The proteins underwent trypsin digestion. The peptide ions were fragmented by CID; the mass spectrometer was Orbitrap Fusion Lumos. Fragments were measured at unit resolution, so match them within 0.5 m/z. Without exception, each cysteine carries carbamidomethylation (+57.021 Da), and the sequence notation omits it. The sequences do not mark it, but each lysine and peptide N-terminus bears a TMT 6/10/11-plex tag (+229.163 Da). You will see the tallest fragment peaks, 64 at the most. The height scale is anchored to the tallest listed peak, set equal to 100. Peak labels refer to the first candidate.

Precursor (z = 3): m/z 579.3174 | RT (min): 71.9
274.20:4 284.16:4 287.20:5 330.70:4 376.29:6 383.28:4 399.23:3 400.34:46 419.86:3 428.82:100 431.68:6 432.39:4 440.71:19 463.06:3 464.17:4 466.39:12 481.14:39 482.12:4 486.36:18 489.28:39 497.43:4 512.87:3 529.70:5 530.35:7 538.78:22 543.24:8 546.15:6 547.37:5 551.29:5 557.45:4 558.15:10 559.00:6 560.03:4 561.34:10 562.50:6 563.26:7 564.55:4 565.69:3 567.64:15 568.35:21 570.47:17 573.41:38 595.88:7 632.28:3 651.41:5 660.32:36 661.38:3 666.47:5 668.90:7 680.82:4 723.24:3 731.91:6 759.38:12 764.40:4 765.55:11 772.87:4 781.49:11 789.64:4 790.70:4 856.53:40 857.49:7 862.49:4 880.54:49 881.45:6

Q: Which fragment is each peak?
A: 274.20 y2, 573.41 y5, 660.32 y6, 759.38 y7, 856.53 y8, 428.82 y8^2+, 486.36 y9^2+, 668.90 y13^2+, 400.34 b2, 497.43 b3, 651.41 b5, 765.55 b6, 880.54 b7, 440.71 b7^2+, 489.28 b8^2+, 538.78 b9^2+, 781.49 b14^2+, 862.49 b7-H2O, 661.38 y6 13C, 857.49 y8 13C, 881.45 b7 13C

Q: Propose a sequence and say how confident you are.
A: AVPPGNDPVSPAMVR
Est. probability: 0.99

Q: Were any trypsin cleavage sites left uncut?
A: Missed sites: 0.

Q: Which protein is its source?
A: Ubiquitin carboxyl-terminal hydrolase 19 (USP19, O94966), residues 235 to 249.